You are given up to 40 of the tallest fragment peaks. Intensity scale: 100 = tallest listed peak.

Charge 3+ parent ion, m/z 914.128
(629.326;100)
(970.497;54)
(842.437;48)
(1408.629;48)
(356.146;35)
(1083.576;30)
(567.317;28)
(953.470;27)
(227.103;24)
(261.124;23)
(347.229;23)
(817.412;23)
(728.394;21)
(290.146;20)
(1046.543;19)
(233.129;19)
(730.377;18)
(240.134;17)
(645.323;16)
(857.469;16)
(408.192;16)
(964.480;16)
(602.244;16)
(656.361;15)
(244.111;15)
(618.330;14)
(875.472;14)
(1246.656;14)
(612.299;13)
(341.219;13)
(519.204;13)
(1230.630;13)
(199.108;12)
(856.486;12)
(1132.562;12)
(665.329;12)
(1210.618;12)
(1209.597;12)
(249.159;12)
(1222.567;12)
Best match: unidentified
Neutral mass: 2739.362 Da

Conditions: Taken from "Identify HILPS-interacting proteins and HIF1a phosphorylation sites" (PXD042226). Sample organism: Homo sapiens. Sample details: material: in vitro kinase reaction (recombinant GST-HIF1a); treatment: kinase: PLK1 T210D (active). Cleavage enzyme: trypsin. MS2 spectra: HCD, acquired on Q Exactive.